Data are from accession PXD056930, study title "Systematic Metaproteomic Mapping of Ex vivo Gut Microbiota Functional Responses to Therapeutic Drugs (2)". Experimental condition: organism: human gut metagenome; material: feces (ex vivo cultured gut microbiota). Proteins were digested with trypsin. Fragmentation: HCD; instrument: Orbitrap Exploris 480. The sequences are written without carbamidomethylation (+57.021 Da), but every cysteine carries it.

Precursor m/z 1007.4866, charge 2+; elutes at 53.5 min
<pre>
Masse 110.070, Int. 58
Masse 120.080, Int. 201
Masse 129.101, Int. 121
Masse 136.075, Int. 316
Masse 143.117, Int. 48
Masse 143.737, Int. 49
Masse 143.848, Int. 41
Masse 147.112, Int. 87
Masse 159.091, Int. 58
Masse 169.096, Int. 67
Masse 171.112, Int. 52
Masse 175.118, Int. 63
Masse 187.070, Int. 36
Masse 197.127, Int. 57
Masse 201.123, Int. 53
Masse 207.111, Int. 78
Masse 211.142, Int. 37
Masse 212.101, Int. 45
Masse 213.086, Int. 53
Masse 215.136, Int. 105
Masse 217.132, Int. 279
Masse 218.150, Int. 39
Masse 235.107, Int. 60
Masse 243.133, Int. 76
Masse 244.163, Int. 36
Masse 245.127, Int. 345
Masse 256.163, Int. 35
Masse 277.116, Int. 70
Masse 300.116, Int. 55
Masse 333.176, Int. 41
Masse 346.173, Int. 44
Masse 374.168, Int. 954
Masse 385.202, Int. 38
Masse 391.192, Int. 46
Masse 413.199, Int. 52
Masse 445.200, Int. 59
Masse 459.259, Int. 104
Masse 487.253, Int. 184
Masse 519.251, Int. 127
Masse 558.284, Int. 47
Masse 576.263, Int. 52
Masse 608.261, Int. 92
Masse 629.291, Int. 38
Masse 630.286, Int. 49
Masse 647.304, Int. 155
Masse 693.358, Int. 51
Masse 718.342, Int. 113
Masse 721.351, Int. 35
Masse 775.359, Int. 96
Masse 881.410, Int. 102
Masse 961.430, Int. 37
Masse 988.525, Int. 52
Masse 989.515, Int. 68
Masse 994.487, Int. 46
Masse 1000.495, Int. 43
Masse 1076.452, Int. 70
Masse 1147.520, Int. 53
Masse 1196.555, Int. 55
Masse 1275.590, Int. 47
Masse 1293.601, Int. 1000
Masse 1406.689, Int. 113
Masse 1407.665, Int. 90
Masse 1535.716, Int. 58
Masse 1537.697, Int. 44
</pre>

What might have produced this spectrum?
  YAPFEIPSDIYAQWDAK 0.99

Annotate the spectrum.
{"y11": 1293.601, "PFE internal": 374.168, "PF internal": 245.127, "Imm-Y": 136.075, "PF-CO internal": 217.132, "Imm-F": 120.080, "PFEI internal": 487.253, "y5": 647.304, "y4": 519.251, "y1-H2O": 129.101, "y6": 718.342, "y12": 1406.689, "EI-CO internal": 215.136, "y7": 881.410, "b5": 608.261, "y1": 147.112, "a2": 207.111, "EI internal": 243.133, "FE internal": 277.116, "AP internal": 169.096, "b2": 235.107, "y13": 1535.716, "Imm-W": 159.091, "y10": 1196.555, "PSD internal": 300.116, "y2-NH3": 201.123, "PSDIY internal": 576.263, "IPSD internal": 413.199, "a6": 693.358, "y5-NH3": 630.286, "y11-H2O": 1275.590, "y8": 994.487, "y3": 333.176, "y2": 218.150, "y5-H2O": 629.291, "IP internal": 211.142, "DA internal": 187.070, "b6": 721.351}